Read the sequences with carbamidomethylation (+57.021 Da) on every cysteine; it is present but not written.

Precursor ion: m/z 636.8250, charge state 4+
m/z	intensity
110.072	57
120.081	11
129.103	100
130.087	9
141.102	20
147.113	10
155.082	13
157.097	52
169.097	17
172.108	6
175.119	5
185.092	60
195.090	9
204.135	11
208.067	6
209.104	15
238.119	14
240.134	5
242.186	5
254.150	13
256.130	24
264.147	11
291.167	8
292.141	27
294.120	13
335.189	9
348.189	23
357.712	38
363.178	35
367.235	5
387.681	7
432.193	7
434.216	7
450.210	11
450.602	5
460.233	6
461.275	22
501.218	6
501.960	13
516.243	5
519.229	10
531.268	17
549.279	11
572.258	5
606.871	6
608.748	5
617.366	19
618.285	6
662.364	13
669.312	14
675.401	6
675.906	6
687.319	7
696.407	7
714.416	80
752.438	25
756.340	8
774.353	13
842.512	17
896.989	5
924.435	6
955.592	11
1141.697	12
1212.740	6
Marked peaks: nothing assigned
Leading candidate: no peptide assigned
Observed mass: 2543.271 Da

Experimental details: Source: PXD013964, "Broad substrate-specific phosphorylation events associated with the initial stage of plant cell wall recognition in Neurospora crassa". Sample species: Neurospora crassa. Conditions of this sample: strain: FGSC 2489; genotype: wild type; medium: Vogel's salts, pre-grown on 2% sucrose; treatment: D-galacturonic acid + L-rhamnose; dose: 1 mM each; time: 2 minute; extract: IMAC phosphopeptide enrichment. The protease here was trypsin. Data acquired on Q Exactive.